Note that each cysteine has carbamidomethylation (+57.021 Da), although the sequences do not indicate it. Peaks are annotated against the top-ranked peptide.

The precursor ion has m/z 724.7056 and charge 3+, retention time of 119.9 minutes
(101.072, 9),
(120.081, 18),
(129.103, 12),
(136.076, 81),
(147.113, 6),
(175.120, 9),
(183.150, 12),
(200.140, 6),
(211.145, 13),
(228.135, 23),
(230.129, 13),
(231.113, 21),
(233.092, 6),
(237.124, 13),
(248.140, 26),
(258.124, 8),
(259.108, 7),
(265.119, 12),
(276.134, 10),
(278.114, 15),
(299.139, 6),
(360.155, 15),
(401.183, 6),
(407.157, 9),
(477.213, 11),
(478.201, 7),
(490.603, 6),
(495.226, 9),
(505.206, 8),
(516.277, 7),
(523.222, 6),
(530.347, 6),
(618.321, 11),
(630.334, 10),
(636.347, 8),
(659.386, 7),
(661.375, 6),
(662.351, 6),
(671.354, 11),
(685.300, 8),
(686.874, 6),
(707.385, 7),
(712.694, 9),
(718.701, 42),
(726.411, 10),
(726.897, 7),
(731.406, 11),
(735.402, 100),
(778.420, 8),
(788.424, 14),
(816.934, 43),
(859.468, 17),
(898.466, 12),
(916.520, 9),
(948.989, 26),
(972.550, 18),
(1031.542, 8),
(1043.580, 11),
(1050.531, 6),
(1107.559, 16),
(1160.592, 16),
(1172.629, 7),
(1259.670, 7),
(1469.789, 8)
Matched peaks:
147.113  y1
530.347  y4
659.386  y5
788.424  y6
916.520  y7
1031.542  y8
516.277  y8++
1160.592  y9
1259.670  y10
630.334  y10++
686.874  y11++
1469.789  y12
735.402  y12++
816.934  y13++
898.466  y14++
948.989  y15++
276.134  b2
129.103  y1-H2O
726.897  y12-NH3++
258.124  b2-H2O
259.108  b2-NH3
360.155  b3-NH3
523.222  b4-NH3
685.300  b5-H2O
101.072  a1
248.140  a2
718.701  precursor-H2O+++
183.150  internal-PL-CO
200.140  internal-VQ-CO
211.145  internal-PL
228.135  internal-VQ
237.124  internal-TY-CO
265.119  internal-TY
120.081  F immonium
136.076  Y immonium
Peptide: QFTYYPLVEDKEEVQRK
Conf.: 0.99
Modified residues: none
Chemical formula: C99H150N24O31
Monoisotopic mass: 2171.0899 Da
Explained intensity: 68%
Species: Homo sapiens
Precursor neutral mass: 2171.095 Da
Order taken from the database: Q1-F2, V14-R16

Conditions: Source species: Homo sapiens. Conditions of this sample: material: cell line; strain: IGROV1. Digest: trypsin. The fragments were produced by HCD.